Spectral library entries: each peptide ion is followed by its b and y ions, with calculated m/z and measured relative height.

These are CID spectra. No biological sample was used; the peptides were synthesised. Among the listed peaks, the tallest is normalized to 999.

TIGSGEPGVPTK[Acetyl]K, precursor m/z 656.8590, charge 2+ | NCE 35
215.139 / 30 <b(2)>; 272.160 / 20 <b(3)>;
317.218 / 40 <y(2)>; 359.193 / 20 <b(4)>;
384.734 / 20 <y(7)^2>; 416.214 / 10 <b(5)>;
418.266 / 20 <y(3)>; 477.766 / 10 <y(9)^2>;
515.319 / 979 <y(4)>; 521.282 / 10 <y(10)^2>;
545.257 / 230 <b(6)>; 549.793 / 380 <y(11)^2>;
583.806 / 60 <b(12)^2>; 606.335 / 30 <y(12)^2>;
614.387 / 30 <y(5)>; 642.309 / 20 <b(7)>;
671.409 / 30 <y(6)>; 699.331 / 20 <b(8)>;
768.461 / 999 <y(7)>; 798.399 / 719 <b(9)>;
897.504 / 40 <y(8)>; 954.525 / 90 <y(9)>;
996.500 / 30 <b(11)>; 1041.557 / 50 <y(10)>;
1098.579 / 260 <y(11)>; 1166.605 / 60 <b(12)>

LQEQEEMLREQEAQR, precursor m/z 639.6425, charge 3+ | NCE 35
242.150 / 23 <b(2)>; 252.132 / 23 <y(4)^2>;
303.178 / 250 <y(2)>; 316.162 / 57 <y(5)^2>;
371.193 / 57 <b(3)>; 374.215 / 363 <y(3)>;
380.683 / 57 <y(6)^2>; 458.733 / 68 <y(7)^2>;
499.251 / 57 <b(4)>; 503.257 / 431 <y(4)>;
515.275 / 68 <y(8)^2>; 579.285 / 908 <b(9)^2>;
580.796 / 227 <y(9)^2>; 628.294 / 284 <b(5)>;
631.316 / 999 <y(5)>; 643.806 / 45 <b(10)^2>;
707.835 / 204 <b(11)^2>; 709.838 / 45 <y(11)^2>;
757.336 / 79 <b(6)>; 760.358 / 465 <y(6)>;
772.357 / 783 <b(12)^2>; 773.868 / 307 <y(12)^2>;
807.875 / 624 <b(13)^2>; 838.389 / 125 <y(13)^2>;
871.904 / 874 <b(14)^2>; 888.377 / 45 <b(7)>;
902.418 / 57 <y(14)^2>; 916.460 / 45 <y(7)>;
1001.461 / 23 <b(8)>; 1029.544 / 45 <y(8)>;
1157.562 / 125 <b(9)>; 1286.604 / 57 <b(10)>

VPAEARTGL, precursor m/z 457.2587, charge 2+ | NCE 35
197.128 / 40 <b(2)>; 268.166 / 10 <b(3)>;
359.198 / 20 <y(7)^2>; 391.711 / 10 <b(8)^2>;
397.208 / 20 <b(4)>; 407.725 / 999 <y(8)^2>;
446.272 / 10 <y(4)>; 517.309 / 60 <y(5)>;
646.352 / 60 <y(6)>; 717.389 / 170 <y(7)>;
814.442 / 40 <y(8)>

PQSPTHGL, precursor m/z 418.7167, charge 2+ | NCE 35
189.123 / 50 <y(2)>; 226.119 / 509 <b(2)>;
262.645 / 20 <y(5)^2>; 313.151 / 170 <b(3)>;
324.659 / 370 <b(6)^2>; 326.182 / 120 <y(3)>;
353.169 / 340 <b(7)^2>; 370.190 / 20 <y(7)^2>;
410.203 / 629 <b(4)>; 427.230 / 40 <y(4)>;
511.251 / 80 <b(5)>; 524.283 / 210 <y(5)>;
611.315 / 999 <y(6)>; 648.310 / 70 <b(6)>;
739.373 / 70 <y(7)>

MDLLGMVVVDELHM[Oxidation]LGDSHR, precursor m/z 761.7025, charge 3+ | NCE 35
247.075 / 40 <b(2)>; 342.675 / 20 <y(6)^2>;
360.159 / 110 <b(3)>; 399.210 / 40 <y(3)>;
473.243 / 40 <b(4)>; 484.722 / 10 <y(8)^2>;
514.237 / 10 <y(4)>; 530.264 / 20 <b(5)>;
541.264 / 20 <y(9)^2>; 571.258 / 30 <y(5)>;
605.785 / 20 <y(10)^2>; 661.305 / 40 <b(6)>;
663.299 / 50 <y(11)^2>; 684.342 / 20 <y(6)>;
712.833 / 80 <y(12)^2>; 726.865 / 10 <b(13)^2>;
811.901 / 160 <y(14)^2>; 831.378 / 10 <y(7)>;
859.442 / 20 <b(8)>; 877.422 / 140 <y(15)^2>;
905.932 / 999 <y(16)^2>; 958.510 / 10 <b(9)>;
962.474 / 340 <y(17)^2>; 968.437 / 20 <y(8)>;
986.465 / 20 <b(18)^2>; 1019.016 / 200 <y(18)^2>;
1054.994 / 30 <b(19)^2>; 1076.530 / 120 <y(19)^2>

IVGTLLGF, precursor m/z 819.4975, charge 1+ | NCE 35
336.192 / 54 <y(3)>; 371.229 / 135 <b(4)>;
449.276 / 108 <y(4)>; 484.313 / 675 <b(5)>;
550.324 / 54 <y(5)>; 597.397 / 999 <b(6)>;
607.345 / 230 <y(6)>; 654.419 / 580 <b(7)>;
706.413 / 67 <y(7)>

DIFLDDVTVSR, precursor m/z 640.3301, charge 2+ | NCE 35
229.118 / 120 <b(2)>; 262.151 / 220 <y(2)>;
361.219 / 190 <y(3)>; 376.187 / 440 <b(3)>;
452.740 / 10 <y(8)^2>; 462.267 / 480 <y(4)>;
489.271 / 240 <b(4)>; 526.275 / 709 <y(9)^2>;
561.336 / 120 <y(5)>; 582.817 / 559 <y(10)^2>;
604.298 / 170 <b(5)>; 676.362 / 250 <y(6)>;
719.325 / 80 <b(6)>; 791.389 / 999 <y(7)>;
818.393 / 270 <b(7)>; 904.473 / 599 <y(8)>;
919.441 / 170 <b(8)>; 1018.509 / 130 <b(9)>;
1051.542 / 639 <y(9)>; 1105.541 / 40 <b(10)>

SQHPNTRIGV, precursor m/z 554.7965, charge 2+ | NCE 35
216.098 / 30 <b(2)>; 288.192 / 30 <y(3)>;
353.157 / 290 <b(3)>; 378.722 / 70 <y(7)^2>;
411.204 / 50 <b(7)^2>; 444.293 / 30 <y(4)>;
447.251 / 889 <y(8)^2>; 467.746 / 110 <b(8)^2>;
496.257 / 60 <b(9)^2>; 545.341 / 80 <y(5)>;
659.383 / 50 <y(6)>; 756.436 / 999 <y(7)>;
821.401 / 20 <b(7)>; 893.495 / 140 <y(8)>

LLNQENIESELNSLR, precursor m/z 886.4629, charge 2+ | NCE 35
288.203 / 30 <y(2)>; 341.218 / 20 <b(3)>;
375.235 / 110 <y(3)>; 469.277 / 50 <b(4)>;
489.278 / 250 <y(4)>; 598.320 / 100 <b(5)>;
602.362 / 250 <y(5)>; 712.362 / 80 <b(6)>;
716.357 / 30 <y(12)^2>; 731.405 / 180 <y(6)>;
773.379 / 430 <y(13)^2>; 818.437 / 619 <y(7)>;
825.446 / 200 <b(7)>; 829.921 / 50 <y(14)^2>;
947.479 / 999 <y(8)>; 954.489 / 110 <b(8)>;
1041.521 / 40 <b(9)>; 1060.563 / 250 <y(9)>;
1170.564 / 80 <b(10)>; 1174.606 / 500 <y(10)>;
1283.648 / 90 <b(11)>; 1303.649 / 280 <y(11)>;
1397.691 / 80 <b(12)>; 1431.707 / 90 <y(12)>;
1484.723 / 20 <b(13)>; 1545.750 / 50 <y(13)>;
1597.807 / 50 <b(14)>

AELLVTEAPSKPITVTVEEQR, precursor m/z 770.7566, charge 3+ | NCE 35
303.178 / 80 <y(2)>; 314.171 / 100 <b(3)>;
330.669 / 20 <y(5)^2>; 381.193 / 30 <y(6)^2>;
427.255 / 150 <b(4)>; 430.727 / 40 <y(7)^2>;
432.220 / 210 <y(3)>; 481.251 / 130 <y(8)^2>;
526.324 / 310 <b(5)>; 561.263 / 879 <y(4)>;
570.319 / 20 <b(11)^2>; 586.320 / 130 <y(10)^2>;
618.845 / 60 <b(12)^2>; 627.371 / 100 <b(6)>;
650.367 / 40 <y(11)^2>; 660.331 / 529 <y(5)>;
675.387 / 100 <b(13)^2>; 693.883 / 200 <y(12)^2>;
725.911 / 240 <b(14)^2>; 742.409 / 849 <y(13)^2>;
756.414 / 270 <b(7)>; 761.379 / 999 <y(6)>;
775.445 / 20 <b(15)^2>; 777.928 / 50 <y(14)^2>;
825.969 / 150 <b(16)^2>; 827.451 / 549 <b(8)>;
842.449 / 300 <y(15)^2>; 860.447 / 150 <y(7)>;
875.503 / 130 <b(17)^2>; 892.973 / 759 <y(16)^2>;
924.504 / 30 <b(9)>; 940.025 / 60 <b(18)^2>;
942.507 / 599 <y(17)^2>; 961.495 / 220 <y(8)>;
999.049 / 180 <y(18)^2>; 1004.546 / 120 <b(19)^2>;
1011.536 / 20 <b(10)>; 1055.591 / 150 <y(19)^2>;
1068.575 / 100 <b(20)^2>; 1074.579 / 40 <y(9)>;
1120.113 / 10 <y(20)^2>; 1139.631 / 110 <b(11)>;
1171.632 / 120 <y(10)>; 1349.767 / 130 <b(13)>;
1450.815 / 50 <b(14)>; 1549.884 / 20 <b(15)>

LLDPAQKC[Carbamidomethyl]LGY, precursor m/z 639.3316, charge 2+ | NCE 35
182.081 / 21 <y(1)>; 227.175 / 135 <b(2)>;
239.103 / 135 <y(2)>; 320.660 / 10 <y(5)^2>;
342.202 / 406 <b(3)>; 352.187 / 52 <y(3)>;
384.689 / 10 <y(6)^2>; 420.208 / 31 <y(7)^2>;
439.255 / 21 <b(4)>; 463.742 / 125 <b(8)^2>;
468.734 / 437 <y(8)^2>; 510.292 / 94 <b(5)>;
512.217 / 104 <y(4)>; 520.284 / 375 <b(9)^2>;
526.247 / 656 <y(9)^2>; 548.795 / 614 <b(10)^2>;
582.790 / 104 <y(10)^2>; 766.446 / 62 <b(7)>;
768.371 / 114 <y(6)>; 839.408 / 73 <y(7)>;
926.476 / 135 <b(8)>; 936.461 / 999 <y(8)>;
1039.560 / 416 <b(9)>; 1051.488 / 500 <y(9)>;
1096.582 / 125 <b(10)>

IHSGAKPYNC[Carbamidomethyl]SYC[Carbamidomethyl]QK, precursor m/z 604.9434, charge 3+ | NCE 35
233.624 / 50 <b(5)^2>; 251.150 / 170 <b(2)>;
338.182 / 20 <b(3)>; 561.721 / 150 <y(8)^2>;
674.295 / 10 <y(10)^2>; 685.297 / 20 <y(5)>;
709.813 / 10 <y(11)^2>; 738.324 / 190 <y(12)^2>;
781.840 / 999 <y(13)^2>; 833.859 / 20 <b(14)^2>;
845.328 / 10 <y(6)>; 1219.487 / 30 <y(9)>

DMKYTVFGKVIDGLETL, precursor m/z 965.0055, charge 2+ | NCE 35
362.192 / 49 <y(3)>; 375.170 / 49 <b(3)>;
471.723 / 442 <b(8)^2>; 475.276 / 33 <y(4)>;
494.290 / 115 <y(9)^2>; 522.800 / 33 <y(10)^2>;
532.298 / 115 <y(5)>; 535.771 / 49 <b(9)^2>;
538.233 / 229 <b(4)>; 585.305 / 49 <b(10)^2>;
596.335 / 49 <y(11)^2>; 639.281 / 246 <b(5)>;
641.847 / 65 <b(11)^2>; 645.869 / 65 <y(12)^2>;
647.325 / 147 <y(6)>; 696.393 / 98 <y(13)^2>;
699.360 / 197 <b(12)^2>; 727.871 / 131 <b(13)^2>;
738.349 / 622 <b(6)>; 760.409 / 295 <y(7)>;
777.924 / 246 <y(14)^2>; 784.413 / 442 <b(14)^2>;
841.972 / 426 <y(15)^2>; 848.934 / 770 <b(15)^2>;
859.477 / 213 <y(8)>; 885.417 / 753 <b(7)>;
899.458 / 999 <b(16)^2>; 907.492 / 966 <y(16)^2>;
942.439 / 540 <b(8)>; 987.572 / 98 <y(9)>;
1044.594 / 573 <y(10)>; 1070.534 / 328 <b(9)>;
1169.602 / 426 <b(10)>; 1191.662 / 704 <y(11)>;
1282.686 / 802 <b(11)>; 1290.730 / 262 <y(12)>;
1391.778 / 262 <y(13)>; 1397.713 / 835 <b(12)>;
1454.735 / 98 <b(13)>; 1554.841 / 229 <y(14)>;
1567.819 / 262 <b(14)>; 1696.861 / 49 <b(15)>

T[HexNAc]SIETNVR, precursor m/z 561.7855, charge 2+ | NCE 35
175.119 / 40 <y(1)>; 274.187 / 160 <y(2)>;
366.206 / 609 <y(6)^2>; 388.230 / 90 <y(3)>;
392.166 / 220 <b(2)>; 409.722 / 30 <y(7)^2>;
489.278 / 410 <y(4)>; 505.250 / 210 <b(3)>;
618.321 / 999 <y(5)>; 634.293 / 30 <b(4)>;
731.405 / 879 <y(6)>; 818.437 / 20 <y(7)>